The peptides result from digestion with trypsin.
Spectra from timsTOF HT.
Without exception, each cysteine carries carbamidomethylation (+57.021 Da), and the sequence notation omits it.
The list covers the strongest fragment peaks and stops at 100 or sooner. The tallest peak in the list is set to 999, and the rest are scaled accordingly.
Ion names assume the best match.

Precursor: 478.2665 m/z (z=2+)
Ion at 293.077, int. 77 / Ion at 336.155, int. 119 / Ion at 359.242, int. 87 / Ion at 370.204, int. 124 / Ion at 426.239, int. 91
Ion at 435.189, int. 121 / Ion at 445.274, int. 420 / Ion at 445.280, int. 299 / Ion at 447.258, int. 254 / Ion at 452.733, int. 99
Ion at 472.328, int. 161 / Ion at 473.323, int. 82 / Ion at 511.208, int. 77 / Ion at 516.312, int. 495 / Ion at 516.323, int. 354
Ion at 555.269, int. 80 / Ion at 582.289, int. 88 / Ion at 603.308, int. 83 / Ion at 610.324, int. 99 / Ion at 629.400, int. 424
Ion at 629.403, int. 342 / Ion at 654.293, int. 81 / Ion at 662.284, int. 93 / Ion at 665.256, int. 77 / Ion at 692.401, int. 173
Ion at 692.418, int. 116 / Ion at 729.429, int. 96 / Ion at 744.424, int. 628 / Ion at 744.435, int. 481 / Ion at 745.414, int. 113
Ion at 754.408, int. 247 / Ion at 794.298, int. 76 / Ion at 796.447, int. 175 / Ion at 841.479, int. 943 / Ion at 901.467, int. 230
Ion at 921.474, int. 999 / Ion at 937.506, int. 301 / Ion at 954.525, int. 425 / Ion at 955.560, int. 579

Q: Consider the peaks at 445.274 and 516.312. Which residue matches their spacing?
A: A gap of 71.038 fits alanine (A), residue mass 71.037.

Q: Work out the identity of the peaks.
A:
* 445.274 = y4
* 516.312 = y5
* 629.400 = y6
* 744.424 = y7
* 841.479 = y8
* 582.289 = PDLAGQ internal

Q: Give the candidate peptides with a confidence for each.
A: NPDLAGQIK
Confidence in the match: confident, 99%

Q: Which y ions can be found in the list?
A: y4, y5, y6, y7 and y8.

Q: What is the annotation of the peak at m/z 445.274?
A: The signal at m/z 445.274 corresponds to y4, namely the last 4 residues (GQIK), charge 1+.

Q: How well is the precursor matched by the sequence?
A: The computed m/z is 478.2640; the error is therefore +5.2 ppm.

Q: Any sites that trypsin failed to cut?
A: It has none.